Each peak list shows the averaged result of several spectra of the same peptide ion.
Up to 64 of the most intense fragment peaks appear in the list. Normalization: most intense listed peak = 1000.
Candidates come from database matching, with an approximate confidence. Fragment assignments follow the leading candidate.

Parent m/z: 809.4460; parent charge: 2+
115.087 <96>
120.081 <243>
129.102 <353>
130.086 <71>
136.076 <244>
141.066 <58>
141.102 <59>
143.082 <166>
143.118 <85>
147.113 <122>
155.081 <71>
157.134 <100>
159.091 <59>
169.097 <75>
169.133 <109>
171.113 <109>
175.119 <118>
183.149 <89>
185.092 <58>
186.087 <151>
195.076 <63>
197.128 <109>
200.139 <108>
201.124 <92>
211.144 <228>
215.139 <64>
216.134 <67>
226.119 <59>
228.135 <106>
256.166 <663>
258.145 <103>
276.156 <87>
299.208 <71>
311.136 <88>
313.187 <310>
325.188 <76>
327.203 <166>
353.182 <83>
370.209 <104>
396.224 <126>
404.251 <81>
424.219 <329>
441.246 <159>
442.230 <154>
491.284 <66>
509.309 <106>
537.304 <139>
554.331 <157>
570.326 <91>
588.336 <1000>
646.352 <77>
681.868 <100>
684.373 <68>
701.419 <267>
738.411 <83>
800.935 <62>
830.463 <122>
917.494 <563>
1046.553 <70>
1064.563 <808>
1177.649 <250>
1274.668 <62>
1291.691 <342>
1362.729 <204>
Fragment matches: 115.087 -> a2, 120.081 -> Imm-F, 129.102 -> y1-H2O, 130.086 -> y1-NH3, 143.082 -> b2, 147.113 -> y1, 183.149 -> internal-LP-CO, 185.092 -> internal-PS, 186.087 -> internal-AN, 200.139 -> internal-NL-CO, 211.144 -> internal-LP, 216.134 -> internal-SK, 228.135 -> internal-NL, 256.166 -> b3, 258.145 -> y2-H2O, 276.156 -> y2, 299.208 -> a4, 313.187 -> internal-PSK, 327.203 -> b4, 370.209 -> internal-ALAN, 404.251 -> y3, 424.219 -> b5-NH3, 441.246 -> b5, 442.230 -> internal-PSKE, 491.284 -> y4, 537.304 -> b6-NH3, 554.331 -> b6, 570.326 -> y5-H2O, 588.336 -> y5, 646.352 -> y11++, 681.868 -> y12++, 684.373 -> b7-NH3, 738.411 -> y13++, 800.935 -> parent-NH3++, 830.463 -> y7, 1046.553 -> y9-H2O, 1064.563 -> y9, 1177.649 -> y10, 1274.668 -> y11-NH3, 1291.691 -> y11, 1362.729 -> y12
Best candidate: AALANLFSELPSKEK
Estimated confidence: 99%
Elemental formula: C73H120N18O23
Calculated mass: 1616.8774 Da
Matched intensity: 74%
Bonds covered: 11 of 14
Stretches of unproven order: F7-S8, E9-L10

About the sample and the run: The sample is from Escherichia coli. Fragmented using HCD.